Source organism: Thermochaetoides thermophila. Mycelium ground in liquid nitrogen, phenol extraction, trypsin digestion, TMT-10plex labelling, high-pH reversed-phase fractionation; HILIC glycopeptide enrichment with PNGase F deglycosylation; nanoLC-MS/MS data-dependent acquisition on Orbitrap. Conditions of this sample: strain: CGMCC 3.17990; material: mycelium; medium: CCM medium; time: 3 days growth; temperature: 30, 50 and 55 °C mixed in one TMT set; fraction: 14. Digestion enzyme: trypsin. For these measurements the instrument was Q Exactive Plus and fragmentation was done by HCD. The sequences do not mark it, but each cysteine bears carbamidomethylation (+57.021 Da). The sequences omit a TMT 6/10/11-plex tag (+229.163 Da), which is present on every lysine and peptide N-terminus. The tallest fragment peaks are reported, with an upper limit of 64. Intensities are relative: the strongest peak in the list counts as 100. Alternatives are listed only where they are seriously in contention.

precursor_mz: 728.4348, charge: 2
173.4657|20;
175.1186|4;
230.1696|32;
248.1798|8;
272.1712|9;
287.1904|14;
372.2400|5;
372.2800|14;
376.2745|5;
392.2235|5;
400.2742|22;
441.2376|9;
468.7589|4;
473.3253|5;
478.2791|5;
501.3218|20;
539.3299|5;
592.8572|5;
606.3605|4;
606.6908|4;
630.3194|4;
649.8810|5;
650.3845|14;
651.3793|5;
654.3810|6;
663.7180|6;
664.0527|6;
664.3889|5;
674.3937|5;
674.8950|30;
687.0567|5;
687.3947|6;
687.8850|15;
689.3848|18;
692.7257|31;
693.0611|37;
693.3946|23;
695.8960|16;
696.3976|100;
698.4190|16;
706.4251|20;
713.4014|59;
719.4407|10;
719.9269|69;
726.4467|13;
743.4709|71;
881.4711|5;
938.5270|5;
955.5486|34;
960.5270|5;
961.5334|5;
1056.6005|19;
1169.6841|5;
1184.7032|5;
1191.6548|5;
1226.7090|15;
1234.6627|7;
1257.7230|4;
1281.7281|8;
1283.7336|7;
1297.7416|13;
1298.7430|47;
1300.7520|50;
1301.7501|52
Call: GITPDNKPR 0.99
Modifications: only the fixed ones | Elemental formula: C58[13C]8H112N16[15N]2O18 | Calculated mass: 1454.8611 Da | Mass error: -4.2 ppm | Share of listed intensity explained: 38% | Residues whose order the peaks leave open: P4-D5, N6-K7
Labelled peaks:
743.4709	y_4
719.9269	precursor-17^2+
713.4014	b_5
955.5486	y_6
230.1696	whole tag
400.2742	b_2
501.3218	b_3
1056.6005	y_7
372.2800	a_2
287.1904	b_1
726.4467	y_4-17
272.1712	y_2
372.2400	y_4^2+
938.5270	y_6-17
592.8572	b_7^2+
1169.6841	y_8
473.3253	a_3
1184.7032	b_7
478.2791	y_6^2+
175.1186	y_1